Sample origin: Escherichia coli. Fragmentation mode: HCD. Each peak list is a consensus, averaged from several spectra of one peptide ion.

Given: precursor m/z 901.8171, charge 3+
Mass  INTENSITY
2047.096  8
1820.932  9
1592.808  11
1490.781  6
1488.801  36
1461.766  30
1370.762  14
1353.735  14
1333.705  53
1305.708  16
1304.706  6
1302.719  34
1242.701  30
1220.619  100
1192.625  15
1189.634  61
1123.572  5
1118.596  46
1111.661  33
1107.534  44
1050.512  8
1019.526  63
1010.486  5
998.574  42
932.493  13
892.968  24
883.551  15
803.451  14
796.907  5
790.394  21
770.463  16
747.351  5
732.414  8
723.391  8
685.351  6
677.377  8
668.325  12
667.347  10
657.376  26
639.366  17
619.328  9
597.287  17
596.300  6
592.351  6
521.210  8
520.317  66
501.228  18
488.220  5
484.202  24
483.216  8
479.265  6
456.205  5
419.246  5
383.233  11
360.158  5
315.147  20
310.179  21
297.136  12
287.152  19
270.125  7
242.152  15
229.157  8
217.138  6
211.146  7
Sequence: E(pyro)FFDLRPYGLIQMLDLLHPIYK
Estimated confidence: 0.99
Alternatives: nothing close
Monoisotopic mass: 2702.4295 Da; Source protein: S-adenosylmethionine synthase (metK, P0A817); Order not shown by the fragments: E1-D4, L5-R6, P7-Y8, P19-I20, Y21-K22
Matched peaks: {"b10": 1220.619, "y4": 520.317, "b11": 1333.705, "b9": 1107.534, "y8": 998.574, "y9": 1111.661, "y10": 1242.701, "b12": 1461.766, "y5": 657.376, "y2": 310.179, "b6": 790.394, "a11": 1305.708, "y6": 770.463, "a10": 1192.625, "y7": 883.551, "int(IQ)": 242.152, "y11-NH3": 1353.735, "y11": 1370.762, "b13": 1592.808, "b15": 1820.932, "b8": 1050.512, "b4": 521.210, "b17": 2047.096, "y11-NH3++": 677.377, "int(PI)": 211.146, "int(DLLH)": 479.265, "int(QMLD)": 488.220, "int(MLD)": 360.158, "b13++": 796.907}